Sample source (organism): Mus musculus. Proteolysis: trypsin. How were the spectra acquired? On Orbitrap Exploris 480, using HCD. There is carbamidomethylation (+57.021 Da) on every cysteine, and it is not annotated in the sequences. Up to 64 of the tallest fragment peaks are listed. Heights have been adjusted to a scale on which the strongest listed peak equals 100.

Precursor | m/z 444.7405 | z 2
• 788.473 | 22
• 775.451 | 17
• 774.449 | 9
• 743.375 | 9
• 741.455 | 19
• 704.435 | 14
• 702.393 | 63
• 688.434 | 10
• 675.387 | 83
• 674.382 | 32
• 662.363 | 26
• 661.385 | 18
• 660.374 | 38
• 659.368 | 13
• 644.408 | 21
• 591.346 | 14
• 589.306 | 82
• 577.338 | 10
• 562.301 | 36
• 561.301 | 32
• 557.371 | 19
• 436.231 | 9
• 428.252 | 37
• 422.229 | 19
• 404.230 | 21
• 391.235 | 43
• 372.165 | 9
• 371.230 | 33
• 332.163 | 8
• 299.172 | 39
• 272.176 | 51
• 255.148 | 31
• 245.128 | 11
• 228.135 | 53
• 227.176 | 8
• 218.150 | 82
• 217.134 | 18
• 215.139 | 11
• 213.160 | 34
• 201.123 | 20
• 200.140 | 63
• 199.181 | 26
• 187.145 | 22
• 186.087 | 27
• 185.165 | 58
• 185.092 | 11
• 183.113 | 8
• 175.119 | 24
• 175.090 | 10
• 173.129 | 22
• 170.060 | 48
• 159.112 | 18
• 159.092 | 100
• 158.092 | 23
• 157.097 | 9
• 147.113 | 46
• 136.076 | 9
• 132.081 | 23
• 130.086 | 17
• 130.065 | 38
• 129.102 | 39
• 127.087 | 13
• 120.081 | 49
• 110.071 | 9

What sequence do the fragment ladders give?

Since the precursor at m/z 444.7405 has charge 2+, its neutral mass is 887.466 Da.

y-ion series, C-terminus onward, starting at 19.018 (water plus a proton):
y1 147.113: +128.095 = K
y2 218.150: +71.037 = A
y3 404.230: +186.080 = W
y5 589.306: +185.076 = a mass that would fit A + N, or G + Q
y6 702.393: +113.087 = L/I
Gap from the last y ion to MH+: 186.08 = W

So far the sequence reads WL[185.076 Da]WAK, with masses in place of the unread parts. I and L are not distinguished.

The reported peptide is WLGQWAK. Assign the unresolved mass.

The gap of 185.076 is GQ, calculated 185.080.
Calculated mass 887.465 Da; observed 887.466 Da.

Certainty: confident, 99%
Annotation: 147.113 -> y1 +K, 218.150 -> y2 +A, 404.230 -> y3 +W, 589.306 -> y5 +GQ, 702.393 -> y6 +L, 129.102 -> y1-H2O, 130.086 -> y1-NH3, 200.140 -> y2-H2O, 201.123 -> y2-NH3, 272.176 -> a2, 436.231 -> precursor-NH3^2, 299.172 -> internal-LGQ, 372.165 -> internal-GQW, 159.092 -> W immonium